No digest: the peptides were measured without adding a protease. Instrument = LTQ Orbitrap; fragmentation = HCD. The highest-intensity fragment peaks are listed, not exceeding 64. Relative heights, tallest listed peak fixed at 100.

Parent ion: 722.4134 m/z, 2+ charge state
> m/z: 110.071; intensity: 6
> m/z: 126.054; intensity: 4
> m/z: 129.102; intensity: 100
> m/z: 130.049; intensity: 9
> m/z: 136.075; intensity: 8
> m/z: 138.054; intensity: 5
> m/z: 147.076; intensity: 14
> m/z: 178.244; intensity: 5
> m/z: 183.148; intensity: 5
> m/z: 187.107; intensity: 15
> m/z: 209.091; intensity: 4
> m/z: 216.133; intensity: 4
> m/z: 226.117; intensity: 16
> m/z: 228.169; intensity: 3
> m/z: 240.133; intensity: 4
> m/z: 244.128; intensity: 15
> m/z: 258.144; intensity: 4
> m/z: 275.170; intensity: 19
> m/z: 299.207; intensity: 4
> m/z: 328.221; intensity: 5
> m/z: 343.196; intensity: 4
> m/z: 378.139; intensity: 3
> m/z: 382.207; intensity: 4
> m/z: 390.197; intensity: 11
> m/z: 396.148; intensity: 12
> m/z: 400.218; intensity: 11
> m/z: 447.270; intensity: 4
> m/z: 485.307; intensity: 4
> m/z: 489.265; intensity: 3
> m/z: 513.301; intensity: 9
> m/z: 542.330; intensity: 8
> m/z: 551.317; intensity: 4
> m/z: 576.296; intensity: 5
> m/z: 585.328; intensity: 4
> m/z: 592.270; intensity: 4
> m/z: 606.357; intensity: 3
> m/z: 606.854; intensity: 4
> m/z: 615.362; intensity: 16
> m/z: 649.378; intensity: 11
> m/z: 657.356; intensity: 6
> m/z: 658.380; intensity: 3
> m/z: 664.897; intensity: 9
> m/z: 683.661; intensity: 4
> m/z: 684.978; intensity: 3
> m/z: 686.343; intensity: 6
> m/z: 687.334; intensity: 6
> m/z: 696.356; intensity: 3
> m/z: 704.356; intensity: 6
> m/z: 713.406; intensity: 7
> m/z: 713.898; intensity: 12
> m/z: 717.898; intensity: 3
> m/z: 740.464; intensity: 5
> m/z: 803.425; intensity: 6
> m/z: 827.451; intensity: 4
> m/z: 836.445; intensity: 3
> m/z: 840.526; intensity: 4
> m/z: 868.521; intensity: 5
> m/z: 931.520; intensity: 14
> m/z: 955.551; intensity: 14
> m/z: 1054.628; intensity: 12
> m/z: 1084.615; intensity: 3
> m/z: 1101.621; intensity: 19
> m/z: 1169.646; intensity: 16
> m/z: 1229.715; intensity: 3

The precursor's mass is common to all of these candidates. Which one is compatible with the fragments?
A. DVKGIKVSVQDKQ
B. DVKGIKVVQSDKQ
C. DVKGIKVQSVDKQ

Answer: C
The matched b and y ions number 19 for A, 19 for B and 23 for C.

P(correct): 99%
Ions assigned:
| m/z | ion |
|---|---|
| 130.049 | y1-17 |
| 147.076 | y1 |
| 187.107 | a2 |
| 216.133 | internal-DK-28 |
| 228.169 | internal-VK |
| 244.128 | internal-DK |
| 258.144 | y2-17 |
| 275.170 | y2 |
| 299.207 | internal-KGI |
| 343.196 | b3 |
| 382.207 | b4-18 |
| 390.197 | y3 |
| 400.218 | b4 |
| 485.307 | a5 |
| 489.265 | y4 |
| 513.301 | b5 |
| 551.317 | y10^2+ |
| 576.296 | y5 |
| 585.328 | b11^2+ |
| 606.357 | y11-18^2+ |
| 606.854 | y11-17^2+ |
| 615.362 | y11^2+ |
| 649.378 | b12^2+ |
| 664.897 | y12^2+ |
| 686.343 | y6-18 |
| 687.334 | y6-17 |
| 704.356 | y6 |
| 713.406 | precursor-18^2+ |
| 713.898 | precursor-17^2+ |
| 740.464 | b7 |
| 803.425 | y7 |
| 840.526 | a8 |
| 868.521 | b8 |
| 931.520 | y8 |
| 955.551 | b9 |
| 1054.628 | b10 |
| 1101.621 | y10 |
| 1169.646 | b11 |
| 1229.715 | y11 |